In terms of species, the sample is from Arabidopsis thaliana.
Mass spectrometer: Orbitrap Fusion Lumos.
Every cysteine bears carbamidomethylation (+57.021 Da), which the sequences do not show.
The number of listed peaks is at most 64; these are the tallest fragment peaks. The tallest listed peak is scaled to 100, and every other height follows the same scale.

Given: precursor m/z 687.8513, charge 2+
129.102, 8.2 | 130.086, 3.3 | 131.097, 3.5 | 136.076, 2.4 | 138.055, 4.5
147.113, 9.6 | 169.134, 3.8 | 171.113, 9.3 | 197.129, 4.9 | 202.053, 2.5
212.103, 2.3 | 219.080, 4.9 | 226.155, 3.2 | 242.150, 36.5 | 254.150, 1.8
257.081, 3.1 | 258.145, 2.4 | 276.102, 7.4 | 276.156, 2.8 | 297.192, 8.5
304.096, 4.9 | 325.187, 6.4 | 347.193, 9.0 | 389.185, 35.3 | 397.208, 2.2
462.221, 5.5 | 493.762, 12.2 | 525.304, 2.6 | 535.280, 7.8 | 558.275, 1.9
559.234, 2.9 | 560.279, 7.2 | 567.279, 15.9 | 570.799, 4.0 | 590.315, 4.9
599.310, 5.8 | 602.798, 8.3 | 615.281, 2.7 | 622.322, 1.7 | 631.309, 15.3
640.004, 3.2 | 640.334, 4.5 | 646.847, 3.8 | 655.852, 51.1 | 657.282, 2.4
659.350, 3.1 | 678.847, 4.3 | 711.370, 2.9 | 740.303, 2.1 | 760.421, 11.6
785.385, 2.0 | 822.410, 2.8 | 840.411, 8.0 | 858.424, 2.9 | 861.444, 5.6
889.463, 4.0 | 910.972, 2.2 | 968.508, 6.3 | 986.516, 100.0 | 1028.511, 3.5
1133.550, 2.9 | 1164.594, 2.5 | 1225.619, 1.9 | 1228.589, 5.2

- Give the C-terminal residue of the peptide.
  The residue is lysine (K).

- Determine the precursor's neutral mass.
  Mass (neutral) 1373.688 Da, computed as (m/z − 1.00728) × 2.

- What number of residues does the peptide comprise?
  It has 13 residues.

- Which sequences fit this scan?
  LGAM(ox)PEGLKDAEK
Conf.: 0.99

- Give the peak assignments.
  129.102 (y1-H2O) | 130.086 (y1-NH3) | 147.113 (y1) | 171.113 (b2) | 219.080 (internal AM(ox)) | 242.150 (b3) | 258.145 (y2-H2O) | 276.102 (internal GAM(ox)) | 276.156 (y2) | 325.187 (b4-CH4SO) | 347.193 (y3) | 389.185 (b4) | 397.208 (internal PEGL) | 462.221 (y4) | 493.762 (y9++) | 525.304 (internal PEGLK) | 535.280 (y10-CH4SO++) | 558.275 (y10-H2O++) | 567.279 (y10++) | 570.799 (y11-CH4SO++) | 590.315 (y5) | 599.310 (y12-CH4SO++) | 602.798 (y11++) | 615.281 (b6) | 631.309 (y12++) | 640.334 (internal PEGLKD) | 655.852 (p-CH4SO++) | 678.847 (p-H2O++) | 760.421 (y7) | 785.385 (b8) | 889.463 (y8) | 968.508 (y9-H2O) | 986.516 (y9) | 1028.511 (b10) | 1133.550 (y10) | 1164.594 (b12-CH4SO) | 1228.589 (b12)

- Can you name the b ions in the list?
  b2, b3, b4, b6, b8, b10 and b12.

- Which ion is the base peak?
  The m/z 986.516 peak is y9, meaning the last 9 residues (PEGLKDAEK), charge 1+.

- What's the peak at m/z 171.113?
  The peak at m/z 171.113 is b2: the first 2 residues (LG), charge 1+.